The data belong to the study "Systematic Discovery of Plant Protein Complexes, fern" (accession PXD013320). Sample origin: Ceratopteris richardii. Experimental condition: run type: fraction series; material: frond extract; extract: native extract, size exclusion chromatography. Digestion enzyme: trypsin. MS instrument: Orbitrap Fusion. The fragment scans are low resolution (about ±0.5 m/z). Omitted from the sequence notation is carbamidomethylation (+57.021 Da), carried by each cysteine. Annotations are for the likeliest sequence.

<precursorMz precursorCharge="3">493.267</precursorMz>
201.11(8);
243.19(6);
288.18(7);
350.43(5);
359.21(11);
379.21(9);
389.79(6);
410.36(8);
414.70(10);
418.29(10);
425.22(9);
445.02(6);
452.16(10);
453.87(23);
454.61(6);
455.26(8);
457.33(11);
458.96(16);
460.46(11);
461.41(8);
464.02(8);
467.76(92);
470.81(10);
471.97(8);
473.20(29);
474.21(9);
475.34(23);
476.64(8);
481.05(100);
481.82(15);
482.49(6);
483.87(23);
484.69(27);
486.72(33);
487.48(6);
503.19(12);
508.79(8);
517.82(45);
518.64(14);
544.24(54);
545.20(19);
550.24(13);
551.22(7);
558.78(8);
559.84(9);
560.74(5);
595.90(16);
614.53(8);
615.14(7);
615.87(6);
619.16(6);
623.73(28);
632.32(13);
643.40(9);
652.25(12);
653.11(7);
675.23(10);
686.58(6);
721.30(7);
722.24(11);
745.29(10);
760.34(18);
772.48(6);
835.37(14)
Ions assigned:
288.18,y2
359.21,y3
473.20,y4
544.24,y5
643.40,y6
379.21,y8 2+
414.70,y9 2+
721.30,b7
389.79,b8 2+
835.37,b9
418.29,b9 2+
467.76,b10 2+
503.19,b11 2+
595.90,b13 2+
652.25,b14 2+
632.32,b6-H2O
474.21,y4 M+1
545.20,y5 M+1
Best candidate: DNHIAVAGGVANAIR
Assignment confidence: 99%
Calculated monoisotopic mass: 1476.7797 Da
Protein: nicotinate-nucleotide diphosphorylase (carboxylating) (KP509_17G004700, A0A8T2ST97)
Position in protein: 237-251
Organism: Ceratopteris richardii
Precursor neutral mass: 1476.779 Da
Stretches of unproven order: D1-V6